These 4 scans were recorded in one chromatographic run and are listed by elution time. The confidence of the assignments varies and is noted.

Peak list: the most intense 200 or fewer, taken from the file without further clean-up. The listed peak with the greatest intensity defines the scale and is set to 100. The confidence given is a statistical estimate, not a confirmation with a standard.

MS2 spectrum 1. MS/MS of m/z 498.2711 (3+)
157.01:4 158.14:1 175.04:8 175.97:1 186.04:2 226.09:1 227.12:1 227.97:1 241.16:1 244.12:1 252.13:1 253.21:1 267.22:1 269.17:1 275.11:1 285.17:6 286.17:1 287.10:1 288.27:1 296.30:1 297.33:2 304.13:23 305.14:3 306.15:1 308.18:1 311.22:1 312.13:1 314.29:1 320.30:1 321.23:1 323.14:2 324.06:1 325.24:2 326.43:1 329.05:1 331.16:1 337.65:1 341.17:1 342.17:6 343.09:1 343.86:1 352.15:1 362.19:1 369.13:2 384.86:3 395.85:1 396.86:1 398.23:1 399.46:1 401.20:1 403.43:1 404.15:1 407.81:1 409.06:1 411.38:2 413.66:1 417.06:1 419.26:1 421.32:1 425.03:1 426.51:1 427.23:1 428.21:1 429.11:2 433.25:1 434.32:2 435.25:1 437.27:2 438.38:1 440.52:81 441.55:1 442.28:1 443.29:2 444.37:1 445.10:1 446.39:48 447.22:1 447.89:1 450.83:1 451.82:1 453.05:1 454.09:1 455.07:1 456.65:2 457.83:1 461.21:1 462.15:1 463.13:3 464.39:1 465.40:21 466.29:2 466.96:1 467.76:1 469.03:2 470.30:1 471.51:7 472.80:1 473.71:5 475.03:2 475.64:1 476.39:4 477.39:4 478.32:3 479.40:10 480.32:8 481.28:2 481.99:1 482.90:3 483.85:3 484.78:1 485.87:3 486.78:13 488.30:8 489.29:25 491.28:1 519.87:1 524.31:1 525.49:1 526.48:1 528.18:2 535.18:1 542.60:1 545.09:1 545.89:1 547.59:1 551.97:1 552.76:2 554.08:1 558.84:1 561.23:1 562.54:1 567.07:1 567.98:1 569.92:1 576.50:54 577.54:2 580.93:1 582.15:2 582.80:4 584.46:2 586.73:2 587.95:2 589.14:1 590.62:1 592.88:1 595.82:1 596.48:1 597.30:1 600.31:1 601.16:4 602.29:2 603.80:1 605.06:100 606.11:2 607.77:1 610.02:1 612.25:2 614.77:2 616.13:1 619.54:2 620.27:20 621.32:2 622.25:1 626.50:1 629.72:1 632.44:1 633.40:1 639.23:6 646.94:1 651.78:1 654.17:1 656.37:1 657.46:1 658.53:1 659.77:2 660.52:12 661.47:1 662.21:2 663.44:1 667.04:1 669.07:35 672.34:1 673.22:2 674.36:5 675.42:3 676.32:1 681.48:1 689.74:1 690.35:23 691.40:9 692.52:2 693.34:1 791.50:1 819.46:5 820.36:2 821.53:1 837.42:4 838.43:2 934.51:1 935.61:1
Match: GVQGPP[Oxidation]GPTGKP[Oxidation]GRR, probability 40% or GVQGP[Oxidation]PGPTGKP[Oxidation]GRR, probability 10% or GVQGP[Oxidation]P[Oxidation]GPTGKPGRR, probability 10%
Peaks accounted for (top candidate): 175.04: y1, 285.17: b3, 342.17: b4, 440.52: b14+++, 446.39: y13+++, 471.51: y9++, 479.40: y14+++, 576.50: y11++, 605.06: y12++, 669.07: y13++

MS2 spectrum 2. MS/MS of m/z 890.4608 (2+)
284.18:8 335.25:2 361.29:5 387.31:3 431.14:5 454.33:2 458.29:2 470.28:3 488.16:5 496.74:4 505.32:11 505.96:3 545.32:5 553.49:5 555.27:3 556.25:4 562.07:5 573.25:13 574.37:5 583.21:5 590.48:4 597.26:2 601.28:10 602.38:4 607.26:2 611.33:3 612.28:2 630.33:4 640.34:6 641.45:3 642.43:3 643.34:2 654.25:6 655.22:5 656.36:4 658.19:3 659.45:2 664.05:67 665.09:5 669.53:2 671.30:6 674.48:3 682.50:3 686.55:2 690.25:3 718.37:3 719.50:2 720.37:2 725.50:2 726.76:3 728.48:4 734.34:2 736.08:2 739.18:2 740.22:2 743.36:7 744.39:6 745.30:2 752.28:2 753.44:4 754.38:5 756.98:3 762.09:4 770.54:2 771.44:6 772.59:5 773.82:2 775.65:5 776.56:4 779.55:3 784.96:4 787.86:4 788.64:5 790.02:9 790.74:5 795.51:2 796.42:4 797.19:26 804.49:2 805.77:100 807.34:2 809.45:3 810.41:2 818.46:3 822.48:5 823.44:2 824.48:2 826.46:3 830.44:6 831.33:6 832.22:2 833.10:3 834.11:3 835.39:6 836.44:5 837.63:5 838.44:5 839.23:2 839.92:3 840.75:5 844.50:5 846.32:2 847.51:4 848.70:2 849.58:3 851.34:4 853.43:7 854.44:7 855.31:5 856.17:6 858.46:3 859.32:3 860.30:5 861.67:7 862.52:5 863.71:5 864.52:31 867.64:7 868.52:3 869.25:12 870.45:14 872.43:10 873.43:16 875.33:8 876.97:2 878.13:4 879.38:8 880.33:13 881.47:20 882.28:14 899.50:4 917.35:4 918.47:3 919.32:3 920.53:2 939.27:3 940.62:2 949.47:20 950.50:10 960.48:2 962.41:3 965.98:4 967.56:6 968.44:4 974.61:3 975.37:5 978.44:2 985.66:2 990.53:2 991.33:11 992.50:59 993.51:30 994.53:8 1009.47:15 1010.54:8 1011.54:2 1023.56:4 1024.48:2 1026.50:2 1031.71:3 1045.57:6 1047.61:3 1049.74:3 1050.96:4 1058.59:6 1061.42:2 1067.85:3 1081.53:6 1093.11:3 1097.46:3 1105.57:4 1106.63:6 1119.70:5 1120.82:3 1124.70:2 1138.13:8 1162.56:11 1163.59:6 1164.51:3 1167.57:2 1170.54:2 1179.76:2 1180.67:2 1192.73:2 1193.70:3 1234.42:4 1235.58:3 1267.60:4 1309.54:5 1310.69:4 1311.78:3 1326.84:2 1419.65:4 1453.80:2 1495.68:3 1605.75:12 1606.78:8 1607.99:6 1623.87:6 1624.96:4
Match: no peptide assigned

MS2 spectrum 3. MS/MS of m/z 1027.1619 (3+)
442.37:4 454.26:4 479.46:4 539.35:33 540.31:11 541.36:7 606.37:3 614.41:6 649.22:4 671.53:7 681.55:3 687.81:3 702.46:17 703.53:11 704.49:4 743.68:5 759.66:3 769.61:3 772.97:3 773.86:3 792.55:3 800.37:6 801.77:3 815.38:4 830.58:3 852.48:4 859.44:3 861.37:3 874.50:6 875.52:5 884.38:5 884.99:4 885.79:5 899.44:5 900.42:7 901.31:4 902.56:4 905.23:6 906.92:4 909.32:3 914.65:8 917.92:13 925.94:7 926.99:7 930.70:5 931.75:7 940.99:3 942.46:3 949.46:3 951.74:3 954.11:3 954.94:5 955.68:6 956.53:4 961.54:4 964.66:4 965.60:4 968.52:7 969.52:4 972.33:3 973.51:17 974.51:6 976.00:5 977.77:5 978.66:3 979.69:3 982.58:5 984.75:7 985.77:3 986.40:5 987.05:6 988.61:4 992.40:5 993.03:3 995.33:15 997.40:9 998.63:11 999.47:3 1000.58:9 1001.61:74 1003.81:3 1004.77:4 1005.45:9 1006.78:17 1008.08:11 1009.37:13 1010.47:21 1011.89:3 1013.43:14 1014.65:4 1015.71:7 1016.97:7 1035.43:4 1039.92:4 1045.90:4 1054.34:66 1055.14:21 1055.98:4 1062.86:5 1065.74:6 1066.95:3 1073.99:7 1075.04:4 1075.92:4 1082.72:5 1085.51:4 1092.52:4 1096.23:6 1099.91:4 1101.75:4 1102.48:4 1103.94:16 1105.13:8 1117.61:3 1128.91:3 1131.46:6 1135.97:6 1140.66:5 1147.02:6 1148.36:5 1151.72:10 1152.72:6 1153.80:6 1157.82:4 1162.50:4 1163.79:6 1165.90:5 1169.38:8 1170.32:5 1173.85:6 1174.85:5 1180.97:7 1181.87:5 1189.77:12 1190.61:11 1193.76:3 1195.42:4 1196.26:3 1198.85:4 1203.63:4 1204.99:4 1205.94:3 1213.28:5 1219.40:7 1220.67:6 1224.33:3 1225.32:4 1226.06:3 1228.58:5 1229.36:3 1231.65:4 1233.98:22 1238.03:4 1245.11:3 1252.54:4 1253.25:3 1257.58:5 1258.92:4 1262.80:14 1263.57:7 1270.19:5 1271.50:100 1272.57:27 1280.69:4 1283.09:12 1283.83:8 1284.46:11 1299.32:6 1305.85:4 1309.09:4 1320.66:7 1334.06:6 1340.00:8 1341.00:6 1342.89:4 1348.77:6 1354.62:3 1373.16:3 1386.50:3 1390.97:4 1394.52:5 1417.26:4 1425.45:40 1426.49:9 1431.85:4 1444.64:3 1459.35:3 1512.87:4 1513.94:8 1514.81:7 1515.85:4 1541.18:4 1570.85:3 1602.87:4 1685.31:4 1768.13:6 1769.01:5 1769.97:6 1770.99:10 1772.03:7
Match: SGDAAIVEMVPGK[Carbamidomethyl]PMC[Carbamidomethyl]VESFSQYPPLGR, probability 65% or SGDAAIVEMVPGKPM[Carbamidomethyl]C[Carbamidomethyl]VESFSQYPPLGR, probability 5%
Peaks accounted for (top candidate): 442.37: y4, 539.35: y5, 540.31: y5 13C, 614.41: b7, 702.46: y6, 830.58: y7, 874.50: b9, 973.51: b10, 974.51: b10 13C, 998.63: y27+++, 1005.45: y17++, 1054.34: y18++, 1103.94: y19++, 1151.72: y10, 1152.72: y10 13C, 1189.77: b22++, 1233.98: y21++, 1271.50: b23++, 1280.69: y11, 1283.09: y22++

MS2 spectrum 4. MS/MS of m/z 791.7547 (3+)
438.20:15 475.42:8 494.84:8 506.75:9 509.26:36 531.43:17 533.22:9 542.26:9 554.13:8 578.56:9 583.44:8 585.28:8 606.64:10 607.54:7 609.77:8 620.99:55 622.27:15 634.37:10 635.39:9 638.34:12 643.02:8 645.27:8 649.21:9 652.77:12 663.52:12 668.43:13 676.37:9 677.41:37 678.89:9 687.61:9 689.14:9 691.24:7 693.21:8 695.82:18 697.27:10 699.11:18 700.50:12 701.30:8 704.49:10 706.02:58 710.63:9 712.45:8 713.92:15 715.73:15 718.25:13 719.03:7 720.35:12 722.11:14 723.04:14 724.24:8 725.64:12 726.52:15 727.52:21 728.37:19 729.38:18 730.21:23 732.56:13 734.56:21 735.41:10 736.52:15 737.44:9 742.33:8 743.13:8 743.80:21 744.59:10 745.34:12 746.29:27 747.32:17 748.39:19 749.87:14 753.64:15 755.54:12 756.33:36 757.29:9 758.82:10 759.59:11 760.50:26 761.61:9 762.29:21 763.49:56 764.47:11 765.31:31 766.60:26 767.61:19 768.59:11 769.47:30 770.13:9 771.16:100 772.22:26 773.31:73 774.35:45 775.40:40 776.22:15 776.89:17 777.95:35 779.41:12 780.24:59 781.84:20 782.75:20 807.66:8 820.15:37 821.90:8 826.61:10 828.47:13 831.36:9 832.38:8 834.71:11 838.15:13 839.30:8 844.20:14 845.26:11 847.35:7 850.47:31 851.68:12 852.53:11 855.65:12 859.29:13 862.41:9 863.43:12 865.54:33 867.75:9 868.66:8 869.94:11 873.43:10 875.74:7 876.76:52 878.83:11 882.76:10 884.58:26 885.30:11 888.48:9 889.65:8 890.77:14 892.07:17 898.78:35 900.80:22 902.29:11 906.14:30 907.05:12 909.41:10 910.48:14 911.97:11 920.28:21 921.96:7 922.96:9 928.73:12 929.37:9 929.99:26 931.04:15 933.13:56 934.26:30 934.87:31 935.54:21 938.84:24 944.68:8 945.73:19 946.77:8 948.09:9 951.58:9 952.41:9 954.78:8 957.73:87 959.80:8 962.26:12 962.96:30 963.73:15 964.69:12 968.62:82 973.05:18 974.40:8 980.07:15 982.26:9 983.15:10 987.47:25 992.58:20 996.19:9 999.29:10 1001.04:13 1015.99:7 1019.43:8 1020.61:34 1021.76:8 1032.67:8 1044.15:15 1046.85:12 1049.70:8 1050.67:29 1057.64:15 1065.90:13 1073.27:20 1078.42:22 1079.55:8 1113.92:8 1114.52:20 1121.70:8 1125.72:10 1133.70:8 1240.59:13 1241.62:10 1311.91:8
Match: [Carbamidomethyl]-AMGVDPQQKVELGIDLLAYGAK, probability 55% or AM[Carbamidomethyl]GVDPQQKVELGIDLLAYGAK, probability 5% or AMGVD[Carbamidomethyl]PQQKVELGIDLLAYGAK, probability 5%
Peaks accounted for (top candidate): 438.20: y4, 509.26: y5, 620.99: b11++, 622.27: y6, 677.41: b12++, 706.02: b13++, 756.33: b7, 757.29: b7 13C, 820.15: b15++, 850.47: y8, 876.76: b16++, 921.96: y17++, 933.13: b17++, 968.62: b18++, 1020.61: y10, 1021.76: y10 13C, 1133.70: y11, 1240.59: b11, 1241.62: b11 13C

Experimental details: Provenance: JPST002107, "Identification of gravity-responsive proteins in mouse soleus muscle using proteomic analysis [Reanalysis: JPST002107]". The sample comes from Mus musculus. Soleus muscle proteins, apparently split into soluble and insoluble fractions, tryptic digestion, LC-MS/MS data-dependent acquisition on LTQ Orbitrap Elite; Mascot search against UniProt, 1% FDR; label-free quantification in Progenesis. Experimental condition: strain: C57BL/6J; material: soleus muscle; treatment: hypergravity. Proteolytic enzyme: trypsin. The peptides were measured on LTQ Orbitrap Elite. Expect fragment mass errors of up to 0.5 m/z.